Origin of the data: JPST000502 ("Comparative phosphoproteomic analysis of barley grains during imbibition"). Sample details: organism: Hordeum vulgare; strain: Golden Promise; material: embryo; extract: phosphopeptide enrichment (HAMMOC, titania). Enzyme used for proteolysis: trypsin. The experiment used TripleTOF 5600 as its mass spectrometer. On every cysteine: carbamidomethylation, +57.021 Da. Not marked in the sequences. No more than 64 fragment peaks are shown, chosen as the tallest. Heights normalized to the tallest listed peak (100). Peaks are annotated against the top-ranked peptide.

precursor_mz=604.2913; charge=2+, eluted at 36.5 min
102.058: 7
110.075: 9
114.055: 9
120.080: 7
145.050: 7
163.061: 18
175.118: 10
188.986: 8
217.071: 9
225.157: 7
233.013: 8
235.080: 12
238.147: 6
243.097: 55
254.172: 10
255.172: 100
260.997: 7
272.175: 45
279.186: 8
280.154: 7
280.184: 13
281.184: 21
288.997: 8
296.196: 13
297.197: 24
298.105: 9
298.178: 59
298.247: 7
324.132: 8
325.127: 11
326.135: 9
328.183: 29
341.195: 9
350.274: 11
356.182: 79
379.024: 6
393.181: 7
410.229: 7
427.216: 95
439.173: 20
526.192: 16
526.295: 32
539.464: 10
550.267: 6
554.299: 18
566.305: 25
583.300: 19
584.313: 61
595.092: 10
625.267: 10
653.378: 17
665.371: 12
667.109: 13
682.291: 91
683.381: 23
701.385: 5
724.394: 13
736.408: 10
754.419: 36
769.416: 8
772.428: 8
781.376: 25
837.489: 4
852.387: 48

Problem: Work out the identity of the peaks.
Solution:
175.12	y1
272.18	y2
439.17	y3
526.19	y4
625.27	y5
682.29	y6
781.38	y7
852.39	y8
114.06	b1
243.10	b2
356.18	b3
427.22	b4
526.30	b5
583.30	b6
769.42	b8
341.20	y3-98
584.31	y6-98
683.38	y7-98
754.42	y8-98
328.18	a3

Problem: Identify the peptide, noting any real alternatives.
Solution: (ac)-AEIAVGVSS(ph)PR
Certainty: high

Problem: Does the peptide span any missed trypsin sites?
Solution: None were missed.

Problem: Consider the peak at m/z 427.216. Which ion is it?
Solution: Ion b4 is the peak at m/z 427.216: the first 4 residues (AEIA), charge 1+.

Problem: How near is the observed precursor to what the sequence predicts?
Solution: The calculated m/z comes out at 604.2896, for an error of +2.9 ppm.

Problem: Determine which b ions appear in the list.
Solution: b1, b2, b3, b4, b5, b6 and b8.